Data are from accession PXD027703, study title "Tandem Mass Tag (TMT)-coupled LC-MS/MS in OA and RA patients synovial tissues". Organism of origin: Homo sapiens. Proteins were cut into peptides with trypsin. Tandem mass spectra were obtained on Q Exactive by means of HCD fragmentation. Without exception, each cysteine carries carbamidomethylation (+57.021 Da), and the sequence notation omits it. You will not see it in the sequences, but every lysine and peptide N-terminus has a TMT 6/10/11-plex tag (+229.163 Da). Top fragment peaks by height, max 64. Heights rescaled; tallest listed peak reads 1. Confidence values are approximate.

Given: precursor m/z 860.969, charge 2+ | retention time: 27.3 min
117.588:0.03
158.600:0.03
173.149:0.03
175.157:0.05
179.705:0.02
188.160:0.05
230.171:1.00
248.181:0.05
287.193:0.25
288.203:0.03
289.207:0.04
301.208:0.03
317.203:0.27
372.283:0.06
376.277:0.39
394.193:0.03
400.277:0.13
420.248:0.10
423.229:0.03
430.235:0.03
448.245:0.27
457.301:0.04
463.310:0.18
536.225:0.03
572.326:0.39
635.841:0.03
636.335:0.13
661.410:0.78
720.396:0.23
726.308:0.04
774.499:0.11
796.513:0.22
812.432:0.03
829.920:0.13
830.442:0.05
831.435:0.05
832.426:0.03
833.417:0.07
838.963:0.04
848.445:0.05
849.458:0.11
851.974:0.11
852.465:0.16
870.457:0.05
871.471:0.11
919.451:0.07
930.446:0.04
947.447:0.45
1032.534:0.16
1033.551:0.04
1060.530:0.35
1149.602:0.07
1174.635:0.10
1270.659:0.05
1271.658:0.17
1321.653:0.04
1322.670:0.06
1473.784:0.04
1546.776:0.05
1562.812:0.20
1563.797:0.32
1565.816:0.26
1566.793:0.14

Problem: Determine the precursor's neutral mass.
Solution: 1719.923 Da [(m/z − 1.00728) × 2].

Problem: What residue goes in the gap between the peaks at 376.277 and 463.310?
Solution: Gap: 87.033 | Match: serine (S) | Residue mass: 87.032

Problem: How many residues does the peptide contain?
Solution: The peptide has 12 residues.

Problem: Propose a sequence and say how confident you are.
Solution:
#1 GIGDCTNLPTSK	almost certain

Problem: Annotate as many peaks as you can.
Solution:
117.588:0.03 [unknown]
158.600:0.03 [unknown]
173.149:0.03 [unknown]
175.157:0.05 [unknown]
179.705:0.02 [unknown]
188.160:0.05 [unknown]
230.171:1.00 [whole tag]
248.181:0.05 [unknown]
287.193:0.25 [b1]
288.203:0.03 [unknown]
289.207:0.04 [unknown]
301.208:0.03 [unknown]
317.203:0.27 [unknown]
372.283:0.06 [a2]
376.277:0.39 [y1]
394.193:0.03 [unknown]
400.277:0.13 [b2]
420.248:0.10 [unknown]
423.229:0.03 [unknown]
430.235:0.03 [unknown]
448.245:0.27 [unknown]
457.301:0.04 [b3]
463.310:0.18 [y2]
536.225:0.03 [unknown]
572.326:0.39 [b4]
635.841:0.03 [unknown]
636.335:0.13 [unknown]
661.410:0.78 [y4]
720.396:0.23 [unknown]
726.308:0.04 [unknown]
774.499:0.11 [y5]
796.513:0.22 [unknown]
812.432:0.03 [unknown]
829.920:0.13 [unknown]
830.442:0.05 [unknown]
831.435:0.05 [unknown]
832.426:0.03 [unknown]
833.417:0.07 [unknown]
838.963:0.04 [unknown]
848.445:0.05 [unknown]
849.458:0.11 [unknown]
851.974:0.11 [prec-H2O++]
852.465:0.16 [prec-NH3++]
870.457:0.05 [unknown]
871.471:0.11 [unknown]
919.451:0.07 [a7]
930.446:0.04 [unknown]
947.447:0.45 [b7]
1032.534:0.16 [a8]
1033.551:0.04 [unknown]
1060.530:0.35 [b8]
1149.602:0.07 [unknown]
1174.635:0.10 [unknown]
1270.659:0.05 [unknown]
1271.658:0.17 [unknown]
1321.653:0.04 [y10]
1322.670:0.06 [unknown]
1473.784:0.04 [unknown]
1546.776:0.05 [unknown]
1562.812:0.20 [unknown]
1563.797:0.32 [unknown]
1565.816:0.26 [unknown]
1566.793:0.14 [unknown]

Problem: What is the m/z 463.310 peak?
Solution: The ion observed at m/z 463.310 is y2. It represents the last 2 residues (SK), charge 1+.

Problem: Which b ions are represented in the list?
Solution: b1, b2, b3, b4, b7 and b8.